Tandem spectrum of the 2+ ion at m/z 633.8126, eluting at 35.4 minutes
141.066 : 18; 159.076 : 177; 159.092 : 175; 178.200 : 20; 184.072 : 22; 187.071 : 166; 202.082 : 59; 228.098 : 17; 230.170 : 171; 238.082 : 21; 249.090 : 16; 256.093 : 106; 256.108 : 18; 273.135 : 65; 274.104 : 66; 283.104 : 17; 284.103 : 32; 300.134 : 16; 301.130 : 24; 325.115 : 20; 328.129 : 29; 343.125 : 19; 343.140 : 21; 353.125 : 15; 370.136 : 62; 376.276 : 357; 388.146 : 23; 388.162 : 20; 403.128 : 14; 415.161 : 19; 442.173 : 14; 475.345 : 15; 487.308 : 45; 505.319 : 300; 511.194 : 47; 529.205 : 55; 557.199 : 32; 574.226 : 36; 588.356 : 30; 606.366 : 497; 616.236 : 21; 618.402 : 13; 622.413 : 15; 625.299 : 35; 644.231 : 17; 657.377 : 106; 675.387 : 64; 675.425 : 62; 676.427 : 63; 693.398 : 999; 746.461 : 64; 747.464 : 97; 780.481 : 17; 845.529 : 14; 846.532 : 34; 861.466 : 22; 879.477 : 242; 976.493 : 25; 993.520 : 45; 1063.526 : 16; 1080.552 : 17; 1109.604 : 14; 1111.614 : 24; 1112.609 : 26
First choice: DASNWSTEK[+229.1629]
Match probability: 0.99
Chemical formula: C51[13C]4H84N13[15N]O20 | Monoisotopic mass: 1265.6091 Da | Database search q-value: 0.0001 | From protein: Activator of 90 kDa heat shock protein ATPase homolog 1 (Ahsa1, Q8BK64) | Residues: 31-39 | Neutral mass: 1265.611 Da | Residues the ladder does not order: D1-A2
Explained peaks: y4 = 693.40, y3 = 606.37, y1 = 376.28, y2 = 505.32, y5 = 879.48, a2 = 159.08, immonium W = 159.09, intact tag = 230.17, b2 = 187.07, b3-H2O = 256.09, b3 = 274.10, internal NW-CO = 273.14, y4-H2O = 675.39, b4-H2O = 370.14, internal SN = 202.08, y6 = 993.52, y2-H2O = 487.31, b5 = 574.23, p-NH3++ = 625.30, b5-NH3 = 557.20, y3-H2O = 588.36, y6-NH3 = 976.49, internal NW = 301.13, b4 = 388.15, internal SN-H2O = 184.07, y5-H2O = 861.47, internal SNW = 388.16, b6-NH3 = 644.23, y7 = 1080.55, y7-NH3 = 1063.53

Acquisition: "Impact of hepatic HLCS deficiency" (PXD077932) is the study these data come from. Species: Mus musculus. Recorded for this sample: run type: fraction series; material: liver; genotype: Hlcs floxed; time: 24 h fasted; tmt mix: eGFP-injected control and iCre-injected Hlcs liver knockout; fraction: 6. For digestion, trypsin was used. Instrument: Orbitrap Fusion Lumos, HCD.